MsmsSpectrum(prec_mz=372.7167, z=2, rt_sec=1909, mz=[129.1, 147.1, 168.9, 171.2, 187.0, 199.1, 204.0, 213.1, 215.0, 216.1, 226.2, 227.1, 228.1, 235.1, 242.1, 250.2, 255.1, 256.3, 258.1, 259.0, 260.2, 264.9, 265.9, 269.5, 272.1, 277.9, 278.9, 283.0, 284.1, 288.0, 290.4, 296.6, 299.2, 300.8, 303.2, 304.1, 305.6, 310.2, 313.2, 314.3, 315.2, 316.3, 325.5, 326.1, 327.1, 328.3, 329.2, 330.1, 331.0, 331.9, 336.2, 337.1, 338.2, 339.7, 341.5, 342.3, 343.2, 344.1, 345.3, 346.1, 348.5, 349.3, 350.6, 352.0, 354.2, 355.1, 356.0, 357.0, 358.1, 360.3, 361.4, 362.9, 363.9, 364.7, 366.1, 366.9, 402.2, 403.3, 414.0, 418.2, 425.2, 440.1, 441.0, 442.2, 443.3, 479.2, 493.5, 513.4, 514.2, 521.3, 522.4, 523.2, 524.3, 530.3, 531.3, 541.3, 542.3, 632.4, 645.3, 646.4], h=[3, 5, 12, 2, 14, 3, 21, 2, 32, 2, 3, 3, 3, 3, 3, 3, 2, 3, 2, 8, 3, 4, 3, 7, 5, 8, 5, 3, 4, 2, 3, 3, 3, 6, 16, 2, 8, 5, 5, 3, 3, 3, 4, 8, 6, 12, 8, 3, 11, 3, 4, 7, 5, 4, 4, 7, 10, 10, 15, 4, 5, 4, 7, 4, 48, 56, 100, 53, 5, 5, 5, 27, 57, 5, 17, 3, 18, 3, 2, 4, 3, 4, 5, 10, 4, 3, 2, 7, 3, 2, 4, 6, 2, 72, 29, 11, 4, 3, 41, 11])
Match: VDQVVGK
Posterior probability: 99%
Modified residues: none
Elemental formula: C32H57N9O11
Theoretical neutral mass: 743.4178 Da
Bonds covered: 6 of 6
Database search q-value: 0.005
From protein: DNA topoisomerase 2-beta (TOP2B, Q02880)
Position in protein: 351-357
Measured neutral mass: 743.419 Da
Cleavage: one end was not made by the enzyme
Fragment annotation: 147.1 is y(1), 204.0 is y(2), 303.2 is y(3), 402.2 is y(4), 530.3 is y(5), 645.3 is y(6), 215.0 is b(2), 343.2 is b(3), 442.2 is b(4), 541.3 is b(5), 326.1 is b(3)-17, 425.2 is b(4)-17, 523.2 is b(5)-18, 187.0 is a(2) or y(2)-17, 363.9 is p-18^2, 403.3 is y(4) M+1, 443.3 is b(4) M+1, 531.3 is y(5) M+1, 542.3 is b(5) M+1, 646.4 is y(6) M+1

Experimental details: Species of origin: Homo sapiens. Sample conditions: strain: HEK293 (protein source); material: recombinant deubiquitinated TOP2B protein, gel band; treatment: none (ERK storage buffer); method: nano C18 LC-MS/MS, LTQ-Orbitrap Velos Pro, CID top-10. The digesting enzyme was trypsin. Ion dissociation was performed by CID. Fragments were measured at unit resolution, so match them within 0.5 m/z.